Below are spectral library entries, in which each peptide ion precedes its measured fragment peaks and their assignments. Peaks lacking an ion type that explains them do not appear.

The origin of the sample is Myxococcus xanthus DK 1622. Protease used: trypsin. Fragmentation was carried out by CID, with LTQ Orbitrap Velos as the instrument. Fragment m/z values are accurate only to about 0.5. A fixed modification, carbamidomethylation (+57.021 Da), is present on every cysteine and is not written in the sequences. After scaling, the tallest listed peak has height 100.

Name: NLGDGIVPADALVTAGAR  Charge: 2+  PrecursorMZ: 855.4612
542.4   4 a(6)
553.3   9 b(6)-NH3
570.3   15 b(6)
571.3   4 b(6) M+1
641.5   5 a(7)
651.4   7 b(7)-H2O
652.4   24 b(7)-NH3
653.4   9 b(7)-NH3 M+1
669.4   22 b(7)
670.4   6 b(7) M+1
738.5   4 a(8)
766.4   5 b(8)
837.5   20 b(9)
1041.7   100 y(11)
1042.7   49 y(11) M+1
1140.8   51 y(12)
1141.8   23 y(12) M+1
1310.8   4 y(14)
Conf.: confident

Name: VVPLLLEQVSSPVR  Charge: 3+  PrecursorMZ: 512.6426
175.2   7 y(1)
199.2   14 b(2)
371.2   13 y(3)
446.8   30 b(8)++
451.3   17 y(8)++
458.3   9 y(4)
504.4   22 b(5)-H2O
545.3   33 y(5)
546.4   12 y(5) M+1
635.4   13 b(6)
644.5   7 y(6)
669.6   100 y(12)++
Conf.: confident

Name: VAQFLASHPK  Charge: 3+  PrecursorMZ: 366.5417
143.2   17 a(2)
171.2   26 b(2)
244.2   14 y(2)
270.1   16 y(5)++
299.3   13 b(3)
446.3   33 b(4)
447.2   9 b(4) M+1
464.4   100 y(8)++
468.3   21 y(4)
499.8   95 y(9)++
539.4   44 y(5)
540.4   18 y(5) M+1
559.4   12 b(5)
Conf.: confident

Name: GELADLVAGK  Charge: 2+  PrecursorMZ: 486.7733
159.2   6 a(2)
187.2   28 b(2) or y(2)-NH3
204.2   10 y(2)
272.2   11 a(3)
275.1   26 y(3)
300.1   40 b(3)
371.2   24 b(4)
372.3   3 b(4) M+1
374.4   11 y(4)
393.8   30 y(8)++
477.8   43 parent-H2O++
599.4   8 b(6)
602.4   49 y(6)
603.6   9 y(6) M+1
673.5   100 y(7)
674.5   23 y(7) M+1
698.6   23 b(7)
699.6   3 b(7) M+1
769.4   18 b(8)
786.5   99 y(8)
787.5   22 y(8) M+1
Conf.: confident